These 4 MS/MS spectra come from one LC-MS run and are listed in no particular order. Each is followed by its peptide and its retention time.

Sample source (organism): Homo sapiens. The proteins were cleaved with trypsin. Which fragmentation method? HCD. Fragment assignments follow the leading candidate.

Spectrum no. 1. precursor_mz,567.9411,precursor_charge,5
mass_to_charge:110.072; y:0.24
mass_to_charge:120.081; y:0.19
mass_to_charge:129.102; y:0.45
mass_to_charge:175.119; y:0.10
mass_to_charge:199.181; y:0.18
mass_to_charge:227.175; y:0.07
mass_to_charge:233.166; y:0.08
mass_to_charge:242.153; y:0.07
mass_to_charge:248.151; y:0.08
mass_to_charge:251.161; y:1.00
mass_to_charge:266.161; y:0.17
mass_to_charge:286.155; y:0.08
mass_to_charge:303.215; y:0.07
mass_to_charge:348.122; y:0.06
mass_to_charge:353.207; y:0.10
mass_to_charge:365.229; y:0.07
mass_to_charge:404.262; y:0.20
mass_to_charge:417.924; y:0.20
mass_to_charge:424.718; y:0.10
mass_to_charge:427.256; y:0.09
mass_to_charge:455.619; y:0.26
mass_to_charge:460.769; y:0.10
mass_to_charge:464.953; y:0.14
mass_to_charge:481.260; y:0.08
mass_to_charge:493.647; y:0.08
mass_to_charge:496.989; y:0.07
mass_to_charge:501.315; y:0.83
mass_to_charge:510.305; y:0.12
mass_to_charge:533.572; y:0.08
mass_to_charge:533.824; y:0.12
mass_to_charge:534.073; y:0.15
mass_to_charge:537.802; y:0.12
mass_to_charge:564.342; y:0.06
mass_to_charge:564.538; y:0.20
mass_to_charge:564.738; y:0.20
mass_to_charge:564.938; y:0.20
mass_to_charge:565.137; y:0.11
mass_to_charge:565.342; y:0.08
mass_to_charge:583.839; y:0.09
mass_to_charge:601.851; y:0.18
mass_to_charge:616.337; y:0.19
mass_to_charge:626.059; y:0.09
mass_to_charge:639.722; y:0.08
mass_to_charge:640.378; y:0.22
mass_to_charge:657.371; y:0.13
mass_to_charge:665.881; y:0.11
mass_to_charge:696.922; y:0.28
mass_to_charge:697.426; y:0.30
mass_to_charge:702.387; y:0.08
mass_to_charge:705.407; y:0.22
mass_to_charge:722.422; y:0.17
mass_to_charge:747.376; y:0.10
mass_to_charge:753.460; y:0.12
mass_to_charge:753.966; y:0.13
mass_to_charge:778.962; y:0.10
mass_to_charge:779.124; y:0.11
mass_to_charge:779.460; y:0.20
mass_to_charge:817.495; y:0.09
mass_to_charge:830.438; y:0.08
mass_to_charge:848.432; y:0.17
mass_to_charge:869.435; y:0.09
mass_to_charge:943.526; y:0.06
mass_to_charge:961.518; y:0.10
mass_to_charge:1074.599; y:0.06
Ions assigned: y4++ (251.161) | y4 (501.315) | b12++ isotope (697.426) | b12++ (696.922) | immonium H (110.072) | b11++ (640.378) | b6 (705.407) | y3 (404.262) | precursor-NH3^5 isotope (564.738) | precursor-NH3^5 (564.538) | precursor-NH3^5 2nd isotope (564.938) | b20+++ isotope (779.460) | immonium F (120.081) | y5 (616.337) | y10++ (601.851) | internal LL-CO (199.181) | b2 (266.161) | y12++ (722.422) | y7 (848.432) | b12+++ (464.953) | b13++ isotope (753.966) | y11-NH3++ (657.371) | b9++ (510.305) | b13++ (753.460) | y9++ (537.802) | b20+++ (779.124) | precursor-NH3^5 3rd isotope (565.137) | y11++ (665.881) | b6++ (353.207) | y6 (747.376) | y13++ (778.962) | y1 (175.119) | y7++ (424.718) | y8 (961.518) | b8++ (460.769) | b14++ (817.495) | b10++ (583.839) | b11+++ (427.256) | b2-H2O (248.151) | y8++ (481.260) | y2 (303.215) | internal LL (227.175) | y4-H2O++ (242.153) | b3 (365.229) | y9 (1074.599) | precursor-H2O^5 (564.342) | internal TMD (348.122)
ID: HKVKPDSKVFLLLQKLLTMDPTKR, confident
Retention time: 55.5 min

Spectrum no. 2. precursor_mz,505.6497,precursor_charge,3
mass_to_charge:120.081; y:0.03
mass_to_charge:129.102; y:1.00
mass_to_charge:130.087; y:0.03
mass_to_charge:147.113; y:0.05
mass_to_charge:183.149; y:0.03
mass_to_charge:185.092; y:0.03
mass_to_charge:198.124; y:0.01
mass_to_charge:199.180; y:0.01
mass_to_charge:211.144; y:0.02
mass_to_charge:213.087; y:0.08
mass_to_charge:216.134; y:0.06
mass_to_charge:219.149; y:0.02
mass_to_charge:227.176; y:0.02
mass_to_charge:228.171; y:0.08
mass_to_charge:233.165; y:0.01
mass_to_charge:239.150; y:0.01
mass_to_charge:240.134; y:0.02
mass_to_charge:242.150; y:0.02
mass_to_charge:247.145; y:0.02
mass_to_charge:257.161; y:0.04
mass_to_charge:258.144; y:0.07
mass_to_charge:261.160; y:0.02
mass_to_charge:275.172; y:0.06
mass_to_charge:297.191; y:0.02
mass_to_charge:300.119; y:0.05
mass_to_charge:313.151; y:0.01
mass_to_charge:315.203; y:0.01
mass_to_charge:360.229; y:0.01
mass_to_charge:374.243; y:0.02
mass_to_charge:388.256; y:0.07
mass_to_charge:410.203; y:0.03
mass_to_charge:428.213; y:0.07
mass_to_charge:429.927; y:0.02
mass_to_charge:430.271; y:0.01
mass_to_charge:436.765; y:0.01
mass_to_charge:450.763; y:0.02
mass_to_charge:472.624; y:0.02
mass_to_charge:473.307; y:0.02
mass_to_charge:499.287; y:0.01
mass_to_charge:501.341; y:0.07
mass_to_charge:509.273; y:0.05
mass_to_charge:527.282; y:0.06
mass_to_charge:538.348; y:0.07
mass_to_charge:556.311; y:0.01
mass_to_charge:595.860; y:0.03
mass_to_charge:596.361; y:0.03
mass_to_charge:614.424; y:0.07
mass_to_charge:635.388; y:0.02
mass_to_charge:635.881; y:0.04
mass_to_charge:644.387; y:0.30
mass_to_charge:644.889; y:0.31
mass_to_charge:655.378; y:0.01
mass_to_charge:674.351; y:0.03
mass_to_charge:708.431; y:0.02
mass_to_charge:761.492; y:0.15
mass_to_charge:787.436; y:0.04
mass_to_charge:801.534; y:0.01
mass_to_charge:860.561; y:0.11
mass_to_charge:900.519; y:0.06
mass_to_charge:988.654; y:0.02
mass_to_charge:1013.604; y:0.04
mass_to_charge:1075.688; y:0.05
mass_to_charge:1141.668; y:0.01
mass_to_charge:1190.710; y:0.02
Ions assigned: y1-H2O (129.102) | y11++ isotope (644.889) | y11++ (644.387) | y6 (761.492) | y7 (860.561) | b2 (228.171) | y3 (388.256) | y4 (501.341) | internal KPDS (428.213) | y9++ (538.348) | y2-NH3 (258.144) | y5 (614.424) | y2 (275.172) | b5 (527.282) | y1 (147.113) | b5-H2O (509.273) | internal PDS (300.119) | y9 (1075.688) | y2-H2O (257.161) | y1-NH3 (130.087) | y10++ isotope (596.361) | internal PDSKVF (674.351) | y10++ (595.860) | immonium F (120.081) | y11-H2O++ (635.388) | internal FLL (374.243) | y10 (1190.710) | y12++ (708.431) | y12+++ (472.624) | b2-NH3 (211.144) | y11+++ (429.927) | y8 (988.654) | internal SKV-H2O (297.191) | internal VFL (360.229) | internal SKV (315.203) | b6 (655.378) | b9-NH3++ (499.287)
ID: VKPDSKVFLLLQK, confident
Retention time: 43.6 min

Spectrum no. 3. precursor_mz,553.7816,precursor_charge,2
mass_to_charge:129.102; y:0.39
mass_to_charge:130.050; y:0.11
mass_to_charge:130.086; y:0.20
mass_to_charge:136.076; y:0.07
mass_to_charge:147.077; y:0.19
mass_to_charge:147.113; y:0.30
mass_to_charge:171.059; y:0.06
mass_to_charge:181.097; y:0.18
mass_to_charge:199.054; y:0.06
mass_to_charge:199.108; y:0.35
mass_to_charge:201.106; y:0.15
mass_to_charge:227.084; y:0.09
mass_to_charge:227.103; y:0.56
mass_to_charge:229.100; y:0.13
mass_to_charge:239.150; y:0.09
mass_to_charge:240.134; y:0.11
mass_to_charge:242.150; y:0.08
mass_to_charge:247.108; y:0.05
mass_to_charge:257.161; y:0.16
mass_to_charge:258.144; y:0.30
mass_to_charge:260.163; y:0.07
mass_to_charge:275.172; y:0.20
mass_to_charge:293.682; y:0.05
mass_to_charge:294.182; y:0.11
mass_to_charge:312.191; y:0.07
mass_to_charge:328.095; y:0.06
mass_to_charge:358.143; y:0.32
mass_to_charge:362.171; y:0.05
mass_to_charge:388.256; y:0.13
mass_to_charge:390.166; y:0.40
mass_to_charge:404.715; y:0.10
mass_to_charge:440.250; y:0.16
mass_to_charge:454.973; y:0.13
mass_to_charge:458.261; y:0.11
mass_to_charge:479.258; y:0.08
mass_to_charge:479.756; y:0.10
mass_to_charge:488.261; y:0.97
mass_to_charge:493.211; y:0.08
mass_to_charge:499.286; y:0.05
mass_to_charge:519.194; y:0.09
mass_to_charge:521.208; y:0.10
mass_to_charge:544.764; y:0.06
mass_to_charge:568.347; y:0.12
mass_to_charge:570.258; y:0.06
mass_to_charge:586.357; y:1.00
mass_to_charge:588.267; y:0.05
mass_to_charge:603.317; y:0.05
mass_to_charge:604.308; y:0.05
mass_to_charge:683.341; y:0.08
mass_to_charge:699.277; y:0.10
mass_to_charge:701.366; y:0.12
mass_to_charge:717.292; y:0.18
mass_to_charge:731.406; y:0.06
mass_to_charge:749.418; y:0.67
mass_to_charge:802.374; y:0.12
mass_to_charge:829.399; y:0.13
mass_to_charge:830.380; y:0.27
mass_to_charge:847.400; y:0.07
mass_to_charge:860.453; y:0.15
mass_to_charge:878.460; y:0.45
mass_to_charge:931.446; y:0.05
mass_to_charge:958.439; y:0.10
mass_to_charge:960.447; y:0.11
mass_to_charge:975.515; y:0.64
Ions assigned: y5 (586.357) | y8++ (488.261) | y6 (749.418) | y8 (975.515) | internal PE (227.103) | y7 (878.460) | internal PEY (390.166) | y1-H2O (129.102) | internal PT (199.108) | b3 (358.143) | y1 (147.113) | y2-NH3 (258.144) | y1-NH3 (130.086) | y2 (275.172) | internal PT-H2O (181.097) | y2-H2O (257.161) | internal PTLQ (440.250) | y7-H2O (860.453) | a2 (201.106) | b2 (229.100) | y3 (388.256) | y5-H2O (568.347) | b8 (960.447) | internal PTL-H2O (294.182) | y8-H2O++ isotope (479.756) | b4 (521.208) | internal LQ (242.150) | y8-H2O++ (479.258) | a4 (493.211) | immonium Y (136.076) | internal PTL (312.191) | y6-H2O (731.406) | internal YPT (362.171) | internal PEYPT (588.267) | y5++ (293.682)
ID: MPEYPTLQK, confident
Retention time: 33.6 min

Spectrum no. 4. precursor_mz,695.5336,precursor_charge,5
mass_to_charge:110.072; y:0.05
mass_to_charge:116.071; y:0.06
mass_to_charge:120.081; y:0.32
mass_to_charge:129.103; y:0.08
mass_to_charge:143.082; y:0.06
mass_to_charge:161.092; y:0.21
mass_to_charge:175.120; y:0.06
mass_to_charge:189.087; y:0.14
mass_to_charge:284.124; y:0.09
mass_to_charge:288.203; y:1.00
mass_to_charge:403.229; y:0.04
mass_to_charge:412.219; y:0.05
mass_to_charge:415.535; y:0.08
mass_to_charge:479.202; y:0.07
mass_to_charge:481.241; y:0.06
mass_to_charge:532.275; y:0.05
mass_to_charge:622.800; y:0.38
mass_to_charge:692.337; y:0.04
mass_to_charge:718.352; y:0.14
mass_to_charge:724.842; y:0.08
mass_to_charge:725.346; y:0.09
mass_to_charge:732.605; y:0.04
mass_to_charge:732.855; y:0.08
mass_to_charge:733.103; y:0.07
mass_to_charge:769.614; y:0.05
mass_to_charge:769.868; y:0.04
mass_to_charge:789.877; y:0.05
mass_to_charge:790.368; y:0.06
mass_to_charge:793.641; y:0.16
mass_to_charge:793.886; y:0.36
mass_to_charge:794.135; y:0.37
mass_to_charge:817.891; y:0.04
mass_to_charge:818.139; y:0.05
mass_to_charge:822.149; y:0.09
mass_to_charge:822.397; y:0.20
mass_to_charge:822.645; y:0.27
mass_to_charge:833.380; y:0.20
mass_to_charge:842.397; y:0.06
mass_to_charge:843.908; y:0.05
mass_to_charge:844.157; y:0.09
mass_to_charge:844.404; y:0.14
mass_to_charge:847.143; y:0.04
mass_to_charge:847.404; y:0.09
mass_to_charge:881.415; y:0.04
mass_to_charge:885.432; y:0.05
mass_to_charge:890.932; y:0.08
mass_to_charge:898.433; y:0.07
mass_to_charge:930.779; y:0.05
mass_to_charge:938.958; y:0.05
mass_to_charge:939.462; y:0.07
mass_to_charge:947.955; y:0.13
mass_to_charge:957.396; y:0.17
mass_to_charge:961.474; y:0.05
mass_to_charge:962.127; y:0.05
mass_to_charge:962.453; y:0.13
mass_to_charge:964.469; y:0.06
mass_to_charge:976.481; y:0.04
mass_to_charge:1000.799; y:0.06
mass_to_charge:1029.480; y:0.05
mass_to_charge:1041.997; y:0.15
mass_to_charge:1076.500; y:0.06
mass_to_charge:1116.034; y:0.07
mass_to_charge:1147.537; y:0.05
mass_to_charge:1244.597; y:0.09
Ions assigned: y2 (288.203) | y10++ (622.800) | immonium F (120.081) | a2 (161.092) | y6 (833.380) | b18++ (1041.997) | y5 (718.352) | b2 (189.087) | b16++ (947.955) | b12++ isotope (725.346) | y10 (1244.597) | internal PAD (284.124) | y10+++ (415.535) | b12++ (724.842) | b15++ (898.433) | b16-NH3++ (939.462) | y8 (1076.500) | y13++ (790.368) | y7++ (481.241) | y1 (175.120) | b16-H2O++ (938.958) | y7 (961.474) | immonium H (110.072) | y4 (532.275) | y23+++ (930.779) | y9 (1147.537) | internal PADK (412.219) | y24+++ (976.481) | y3 (403.229)
ID: TSNPFHHDQLDRIFSVMGFPADKDWEDIR, confident
Retention time: 56.0 min